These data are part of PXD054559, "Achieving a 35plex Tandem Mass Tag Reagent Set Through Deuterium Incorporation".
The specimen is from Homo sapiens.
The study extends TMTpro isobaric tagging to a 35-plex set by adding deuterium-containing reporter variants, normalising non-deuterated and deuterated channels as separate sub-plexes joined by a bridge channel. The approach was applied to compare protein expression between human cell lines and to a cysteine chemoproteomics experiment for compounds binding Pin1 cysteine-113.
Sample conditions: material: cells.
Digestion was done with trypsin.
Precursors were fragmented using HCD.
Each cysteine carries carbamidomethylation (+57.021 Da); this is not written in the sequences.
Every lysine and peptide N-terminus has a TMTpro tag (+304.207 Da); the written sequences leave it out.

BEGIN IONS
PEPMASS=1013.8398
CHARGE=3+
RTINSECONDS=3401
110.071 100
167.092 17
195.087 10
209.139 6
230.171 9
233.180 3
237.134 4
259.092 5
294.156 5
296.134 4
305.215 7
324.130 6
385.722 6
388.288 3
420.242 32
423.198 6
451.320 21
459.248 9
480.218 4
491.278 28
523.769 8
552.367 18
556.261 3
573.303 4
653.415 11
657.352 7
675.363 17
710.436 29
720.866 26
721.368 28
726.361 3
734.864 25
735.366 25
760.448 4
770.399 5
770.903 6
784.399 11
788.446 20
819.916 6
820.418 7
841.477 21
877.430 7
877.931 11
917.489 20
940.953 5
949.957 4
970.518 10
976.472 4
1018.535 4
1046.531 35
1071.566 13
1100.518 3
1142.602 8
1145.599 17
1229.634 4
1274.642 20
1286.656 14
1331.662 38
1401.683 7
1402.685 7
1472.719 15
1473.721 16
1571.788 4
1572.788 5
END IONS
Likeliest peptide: DAPSLEEVEGHVADGSATEMGTTK, 0.99
PTMs: only the fixed ones
Chemical formula: C115[13C]14H209N29[15N]4O48S
Calculated monoisotopic mass: 3038.5000 Da
Mass error: -0.8 ppm
Explained intensity: 84%
Protein's organism: Homo sapiens
Neutral mass: 3038.498 Da
Labelled peaks: 451.32 -> y1+; 552.37 -> y2+; 653.42 -> y3+; 710.44 -> y4+; 841.48 -> y5+; 970.52 -> y6+; 1071.57 -> y7+; 1142.60 -> y8+; 1229.63 -> y9+; 1286.66 -> y10+; 1401.68 -> y11+; 1472.72 -> y12+; 1571.79 -> y13+; 420.24 -> b1+; 491.28 -> b2+; 675.36 -> b4+; 788.45 -> b5+; 917.49 -> b6+; 1046.53 -> b7+; 1145.60 -> b8+; 1274.64 -> b9+; 1331.66 -> b10+; 734.86 -> b11++; 784.40 -> b12++; 819.92 -> b13++; 877.43 -> b14++; 657.35 -> b4-H2O+; 760.45 -> a5+; 1018.54 -> a7+; 167.09 -> int(GH-CO); 195.09 -> int(GH); 209.14 -> int(HV-CO); 237.13 -> int(HV); 259.09 -> int(EE); 294.16 -> int(GHV); 324.13 -> int(EGH); 423.20 -> int(VEGH); 556.26 -> int(PSLEE); 110.07 -> Imm-H; 305.22 -> whole tag; 735.37 -> b11++ M+1; 820.42 -> b13++ M+1; 877.93 -> b14++ M+1; 1402.69 -> y11+ M+1; 1473.72 -> y12+ M+1; 1572.79 -> y13+ M+1